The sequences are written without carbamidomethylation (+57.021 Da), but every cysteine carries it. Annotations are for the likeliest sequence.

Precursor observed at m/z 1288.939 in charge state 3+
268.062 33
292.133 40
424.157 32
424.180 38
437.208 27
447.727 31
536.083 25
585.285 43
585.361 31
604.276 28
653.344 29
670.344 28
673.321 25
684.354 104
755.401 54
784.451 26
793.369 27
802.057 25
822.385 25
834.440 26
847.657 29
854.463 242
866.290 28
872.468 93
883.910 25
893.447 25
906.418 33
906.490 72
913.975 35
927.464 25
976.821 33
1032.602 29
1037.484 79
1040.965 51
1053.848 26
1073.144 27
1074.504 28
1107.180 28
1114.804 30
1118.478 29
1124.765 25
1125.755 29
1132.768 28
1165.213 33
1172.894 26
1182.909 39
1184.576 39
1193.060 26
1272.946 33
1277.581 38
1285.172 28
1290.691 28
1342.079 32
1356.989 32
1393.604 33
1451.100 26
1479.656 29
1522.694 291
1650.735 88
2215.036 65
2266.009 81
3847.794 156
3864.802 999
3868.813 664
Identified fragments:
m/z 424.18: y3 +NQY
m/z 822.39: y6 +NRQ
m/z 1037.48: y9 +SGA
m/z 1522.69: y14
m/z 1650.74: y15 +Q
m/z 2266.01: y20
m/z 585.29: b6
m/z 684.35: b7 +V
m/z 755.40: b8 +A
m/z 854.46: b9 +V
m/z 2215.04: b21
Suggested sequence: IDGEAVVAVLDTETGEWVDTNQPETSASGANRQNQY
Assignment confidence: 90%
Chemical formula: C162H250N46O64; Theoretical neutral mass: 3863.7722 Da; Matched intensity: 25%; Cleavages seen: 10 of 35

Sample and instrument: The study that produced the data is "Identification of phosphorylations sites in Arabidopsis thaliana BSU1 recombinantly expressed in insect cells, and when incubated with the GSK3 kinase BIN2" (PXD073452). Sample species: Arabidopsis thaliana. Digestion protease: chymotrypsin.